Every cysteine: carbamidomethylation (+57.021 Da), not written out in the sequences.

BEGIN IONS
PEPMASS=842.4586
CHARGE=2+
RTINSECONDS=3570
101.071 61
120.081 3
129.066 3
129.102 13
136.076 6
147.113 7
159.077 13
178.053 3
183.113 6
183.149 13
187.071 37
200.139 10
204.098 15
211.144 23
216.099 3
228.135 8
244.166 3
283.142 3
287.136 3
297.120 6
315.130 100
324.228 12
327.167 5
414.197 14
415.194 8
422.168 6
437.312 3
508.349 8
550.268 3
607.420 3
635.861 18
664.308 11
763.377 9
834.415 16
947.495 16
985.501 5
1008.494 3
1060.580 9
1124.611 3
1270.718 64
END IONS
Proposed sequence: DAQVPIILAVNKCDK (99%)
Formula: C73H126N20O23S
Matched intensity: 88%
Bond coverage: 11 of 14
From protein: Translation initiation factor IF-2, mitochondrial (MTIF2, P46199)
Position in protein: 278-292
Species: Homo sapiens
Precursor neutral mass: 1682.903 Da
Order taken from the database: D1-A2, P5-I6, C13-D14
Identified fragments: imm(Q) 101.071, y1-H2O 129.102, y1 147.113, a2 159.077, PI-CO internal 183.149, b2 187.071, QV-CO internal 200.139, PI internal 211.144, QV internal 228.135, a3 287.136, b3-H2O 297.120, b3 315.130, PII internal 324.228, b4 414.197, y3 422.168, PIIL internal 437.312, PIILA internal 508.349, y4 550.268, PIILAV internal 607.420, y11(2+) 635.861, y5 664.308, y6 763.377, y7 834.415, y8 947.495, y9 1060.580, y11 1270.718

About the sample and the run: Taxonomy: Homo sapiens. Cleaved with trypsin. Tandem mass spectra were obtained by HCD.